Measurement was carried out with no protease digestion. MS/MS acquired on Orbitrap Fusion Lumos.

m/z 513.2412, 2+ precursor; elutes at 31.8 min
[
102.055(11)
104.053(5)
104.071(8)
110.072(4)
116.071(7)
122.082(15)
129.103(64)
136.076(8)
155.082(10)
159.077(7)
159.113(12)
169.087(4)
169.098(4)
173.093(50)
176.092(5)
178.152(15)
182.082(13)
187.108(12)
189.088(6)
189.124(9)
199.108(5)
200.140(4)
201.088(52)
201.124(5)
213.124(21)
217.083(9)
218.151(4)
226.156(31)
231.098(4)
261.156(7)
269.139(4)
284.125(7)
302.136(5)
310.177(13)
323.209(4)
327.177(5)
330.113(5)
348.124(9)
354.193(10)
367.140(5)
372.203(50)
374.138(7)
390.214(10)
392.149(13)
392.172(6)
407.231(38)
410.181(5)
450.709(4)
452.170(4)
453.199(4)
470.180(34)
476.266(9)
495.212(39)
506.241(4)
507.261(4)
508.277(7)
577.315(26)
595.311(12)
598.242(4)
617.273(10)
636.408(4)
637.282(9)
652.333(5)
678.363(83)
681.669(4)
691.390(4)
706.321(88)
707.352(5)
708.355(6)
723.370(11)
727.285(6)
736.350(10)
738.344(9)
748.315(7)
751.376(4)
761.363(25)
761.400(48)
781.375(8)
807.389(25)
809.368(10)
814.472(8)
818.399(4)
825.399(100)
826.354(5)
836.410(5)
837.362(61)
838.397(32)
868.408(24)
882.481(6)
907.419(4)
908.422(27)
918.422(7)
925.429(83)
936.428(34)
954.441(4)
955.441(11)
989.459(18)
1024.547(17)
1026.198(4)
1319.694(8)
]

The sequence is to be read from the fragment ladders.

Precursor (2+) at m/z 513.2412: neutral mass 1024.468 Da.

With water plus a proton (19.018) as the starting point, the y ladder from the C-terminus reads:
y2 189.124: +170.106 = a gap that may be A + V, or G + L/I (this step gives no order)
y4 476.266: +287.142 = a gap that may be M + R, or T + W (this step gives no order)
y5 577.315: +101.049 = T
y6 678.363: +101.048 = T
y7 825.399: +147.036 = M(+15.99)
y8 954.441: +129.042 = E
Taking the last y ion from MH+ leaves 71.03 = A

b series, read from the N-terminus, beginning at a proton (1.007):
b2 201.088: +200.081 = a gap that may be A + E, or C + P (this step gives no order)
b3 348.124: +147.036 = M(+15.99)
b? 706.321: +358.197 = unidentified residues
b? 837.362: +131.041 = M
b? 936.428: +99.066 = V
Subtracting water and the last b ion from MH+: 71.04 = A

The complement of y 476.266 lies 156.10 from b 706.321: R

The match is AEM[Oxidation]TTRMVA (calculated mass 1024.468 Da).

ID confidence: 99%
Annotated peaks:
* 825.399 = y_7
* 706.321 = b_6
* 678.363 = y_6
* 837.362 = b_7
* 201.088 = b_2
* 173.093 = a_2
* 761.400 = y_7-CH4SO
* 936.428 = b_8
* 577.315 = y_5
* 807.389 = y_7-H2O
* 102.055 = immonium E
* 809.368 = a_7
* 476.266 = y_4
* 189.124 = y_2
* 348.124 = b_3
* 284.125 = b_3-CH4SO
* 918.422 = b_8-H2O
* 104.053 = immonium M
* 410.181 = b_7-H2O(2+)
* 330.113 = b_3-H2O
* 954.441 = y_8
* 506.241 = int. M[Oxidation]TTR
Probably co-isolated: ASSEENVKY [z=2] - b_2 159.077, y_1 182.082, y_2 310.177, y_5 652.333, y_6 781.375, y_7 868.408, y_8 955.441